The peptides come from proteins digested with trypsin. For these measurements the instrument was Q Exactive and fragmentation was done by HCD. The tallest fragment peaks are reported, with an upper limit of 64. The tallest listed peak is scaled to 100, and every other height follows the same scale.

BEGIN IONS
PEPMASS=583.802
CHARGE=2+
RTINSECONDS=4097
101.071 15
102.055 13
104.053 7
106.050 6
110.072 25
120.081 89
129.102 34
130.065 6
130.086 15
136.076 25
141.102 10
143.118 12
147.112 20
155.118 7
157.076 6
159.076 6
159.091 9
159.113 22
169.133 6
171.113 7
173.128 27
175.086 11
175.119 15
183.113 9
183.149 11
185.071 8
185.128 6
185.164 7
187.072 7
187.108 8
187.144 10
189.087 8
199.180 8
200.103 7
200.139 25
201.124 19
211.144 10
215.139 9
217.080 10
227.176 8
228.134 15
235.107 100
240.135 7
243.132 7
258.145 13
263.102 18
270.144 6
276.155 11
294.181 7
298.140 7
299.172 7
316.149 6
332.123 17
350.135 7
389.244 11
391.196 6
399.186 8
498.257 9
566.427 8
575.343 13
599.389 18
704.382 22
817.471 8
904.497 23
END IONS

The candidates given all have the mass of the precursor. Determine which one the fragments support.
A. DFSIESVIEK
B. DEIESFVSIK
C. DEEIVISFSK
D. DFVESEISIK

The peptide is DFSIESVIEK (A). Count the b and y ions that match: 9 for A, 1 for B, 1 for C and 3 for D.

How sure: 99%
Fragment ions:
imm E	102.055
imm F	120.081
y(1)-H2O	129.102
y(1)-NH3	130.086
y(1)	147.112
int. SV-CO	159.113
int. SI-CO	173.128
int. SI-H2O	183.113
int. SV	187.108
int. ES-CO	189.087
int. SI	201.124
int. IE-CO	215.139
int. ES	217.080
a(2)	235.107
int. IE	243.132
y(2)-H2O	258.145
b(2)	263.102
y(2)	276.155
int. ESV-H2O	298.140
int. ESV	316.149
b(3)-H2O	332.123
b(3)	350.135
y(3)	389.244
y(5)	575.343
y(6)	704.382
y(7)	817.471
y(8)	904.497